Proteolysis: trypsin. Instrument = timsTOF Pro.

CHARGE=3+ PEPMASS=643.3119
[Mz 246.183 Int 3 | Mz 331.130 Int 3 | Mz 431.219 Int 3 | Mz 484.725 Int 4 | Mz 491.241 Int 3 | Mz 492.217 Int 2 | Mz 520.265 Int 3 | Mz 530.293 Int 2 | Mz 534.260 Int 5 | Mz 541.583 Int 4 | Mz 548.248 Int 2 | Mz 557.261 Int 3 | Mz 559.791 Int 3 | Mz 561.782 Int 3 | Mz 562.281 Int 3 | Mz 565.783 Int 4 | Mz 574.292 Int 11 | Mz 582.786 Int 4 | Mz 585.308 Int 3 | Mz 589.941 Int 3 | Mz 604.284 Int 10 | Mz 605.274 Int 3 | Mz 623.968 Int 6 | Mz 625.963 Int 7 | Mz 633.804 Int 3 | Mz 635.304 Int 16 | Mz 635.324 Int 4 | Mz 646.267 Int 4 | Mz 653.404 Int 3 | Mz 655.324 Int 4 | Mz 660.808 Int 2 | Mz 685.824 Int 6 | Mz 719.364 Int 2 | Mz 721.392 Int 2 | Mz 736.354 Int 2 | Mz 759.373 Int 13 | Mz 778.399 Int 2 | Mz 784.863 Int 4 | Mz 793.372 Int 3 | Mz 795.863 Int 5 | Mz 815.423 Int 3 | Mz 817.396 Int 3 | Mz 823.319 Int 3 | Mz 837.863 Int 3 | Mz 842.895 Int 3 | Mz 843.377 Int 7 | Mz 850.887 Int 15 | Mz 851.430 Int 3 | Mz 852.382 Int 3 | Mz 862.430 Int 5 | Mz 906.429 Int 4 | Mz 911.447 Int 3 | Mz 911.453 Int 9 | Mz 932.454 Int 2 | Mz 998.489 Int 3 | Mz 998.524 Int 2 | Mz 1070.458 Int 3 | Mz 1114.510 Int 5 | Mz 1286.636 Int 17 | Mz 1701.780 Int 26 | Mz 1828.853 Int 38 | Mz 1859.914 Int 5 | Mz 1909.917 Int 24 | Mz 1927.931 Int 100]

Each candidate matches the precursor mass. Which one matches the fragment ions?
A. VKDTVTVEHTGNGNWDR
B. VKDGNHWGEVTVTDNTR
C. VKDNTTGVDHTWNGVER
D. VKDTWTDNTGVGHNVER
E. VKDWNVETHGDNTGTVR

Candidate C.

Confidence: confident
Matched peaks: 574.292 (y5), 431.219 (y7++), 998.489 (y8), 557.261 (y9++), 635.304 (y11++), 685.824 (y12++), 736.354 (y13++), 793.372 (y14++), 850.887 (y15++), 1828.853 (y16), 815.423 (b8), 534.260 (b10++), 548.248 (y9-H2O++), 784.863 (y14-NH3++), 906.429 (y16-NH3++), 1927.931 (precursor)